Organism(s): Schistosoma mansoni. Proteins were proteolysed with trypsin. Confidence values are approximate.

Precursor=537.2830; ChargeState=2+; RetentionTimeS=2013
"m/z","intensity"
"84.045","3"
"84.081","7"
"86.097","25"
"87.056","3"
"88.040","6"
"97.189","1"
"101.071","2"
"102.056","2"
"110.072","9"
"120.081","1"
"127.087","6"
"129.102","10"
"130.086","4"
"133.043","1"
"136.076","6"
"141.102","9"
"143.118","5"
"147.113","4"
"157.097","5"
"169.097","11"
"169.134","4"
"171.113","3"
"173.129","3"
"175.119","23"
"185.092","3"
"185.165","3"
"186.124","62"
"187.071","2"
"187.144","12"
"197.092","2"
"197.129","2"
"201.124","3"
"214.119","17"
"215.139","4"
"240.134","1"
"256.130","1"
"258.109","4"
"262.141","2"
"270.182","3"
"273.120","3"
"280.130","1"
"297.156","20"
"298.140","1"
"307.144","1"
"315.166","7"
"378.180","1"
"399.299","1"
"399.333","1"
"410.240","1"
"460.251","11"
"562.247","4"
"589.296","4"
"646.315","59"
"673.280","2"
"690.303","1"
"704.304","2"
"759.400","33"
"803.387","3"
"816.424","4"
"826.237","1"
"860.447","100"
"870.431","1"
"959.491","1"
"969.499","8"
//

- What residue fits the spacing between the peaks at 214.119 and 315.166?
  For a gap of 101.047, the match is threonine (T), with residue mass 101.048.

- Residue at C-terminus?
  Arginine, i.e. R.

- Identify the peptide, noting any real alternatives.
  NVTIGEAVDR, 99%

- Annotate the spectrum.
  175.119 y1 | 460.251 y4 | 589.296 y5 | 646.315 y6 | 759.400 y7 | 860.447 y8 | 214.119 b2 | 315.166 b3 | 273.120 y2-NH3 | 197.092 b2-NH3 | 297.156 b3-H2O | 298.140 b3-NH3 | 410.240 b4-H2O | 87.056 a1 | 186.124 a2 | 143.118 int. IG-CO | 171.113 int. IG | 173.129 int. VT-CO | 187.071 int. GE | 187.144 int. TI-CO | 197.129 int. TI-H2O | 201.124 int. VT | 215.139 int. TI | 258.109 int. GEA | 84.045 immonium E-H2O | 86.097 immonium L/I | 88.040 immonium D | 102.056 immonium E

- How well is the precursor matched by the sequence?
  We calculate m/z 537.2829, so the error is +0.1 ppm.

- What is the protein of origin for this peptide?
  Glycine--tRNA ligase (A0A3Q0KEV1), residues 332 to 341; it is shared, with other genes numbering 1.

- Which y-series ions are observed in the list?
  y1, y4, y5, y6, y7 and y8.